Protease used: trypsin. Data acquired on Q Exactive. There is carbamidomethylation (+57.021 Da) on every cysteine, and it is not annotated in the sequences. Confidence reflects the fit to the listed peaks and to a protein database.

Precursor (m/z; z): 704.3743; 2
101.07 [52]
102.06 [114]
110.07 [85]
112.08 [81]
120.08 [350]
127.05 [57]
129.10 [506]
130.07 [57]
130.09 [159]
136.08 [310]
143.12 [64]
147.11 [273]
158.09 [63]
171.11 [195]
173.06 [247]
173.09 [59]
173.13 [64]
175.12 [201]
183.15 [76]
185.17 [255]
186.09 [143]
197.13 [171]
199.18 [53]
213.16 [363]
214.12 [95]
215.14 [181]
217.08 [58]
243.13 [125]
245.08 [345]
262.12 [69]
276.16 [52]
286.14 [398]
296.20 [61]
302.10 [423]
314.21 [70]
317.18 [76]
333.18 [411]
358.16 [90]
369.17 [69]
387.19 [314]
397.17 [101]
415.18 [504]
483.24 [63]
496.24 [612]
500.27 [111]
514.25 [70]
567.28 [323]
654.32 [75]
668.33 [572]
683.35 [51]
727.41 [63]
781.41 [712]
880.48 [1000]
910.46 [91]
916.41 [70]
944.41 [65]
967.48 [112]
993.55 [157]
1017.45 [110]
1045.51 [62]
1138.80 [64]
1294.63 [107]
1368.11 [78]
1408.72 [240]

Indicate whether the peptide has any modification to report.
None to report.

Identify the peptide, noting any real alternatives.
IGDEIVITAYGEK
Probability: 0.99

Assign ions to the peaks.
147.11: y1
276.16: y2
333.18: y3
496.24: y4
567.28: y5
668.33: y6
781.41: y7
880.48: y8
993.55: y9
171.11: b2
286.14: b3
415.18: b4
129.10: y1-H2O
130.09: y1-NH3
397.17: b4-H2O
143.12: a2
387.19: a4
173.06: GD internal
173.09: TA internal
185.17: IV-CO internal
197.13: IT-H2O internal
213.16: IV internal
215.14: IT internal
217.08: DE-CO internal
243.13: EI internal
245.08: DE internal
296.20: VIT-H2O internal
302.10: GDE internal
314.21: VIT internal
358.16: DEI internal
102.06: immonium E
136.08: immonium Y

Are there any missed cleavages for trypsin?
Count: 0.

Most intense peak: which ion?
Peak m/z 880.48 -> y8: the last 8 residues (VITAYGEK), charge 1+.

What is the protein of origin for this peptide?
ABC transporter permease (TPE_1913, S5ZP39, Treponema pedis), residues 198 to 210.

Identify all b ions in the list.
b2, b3 and b4.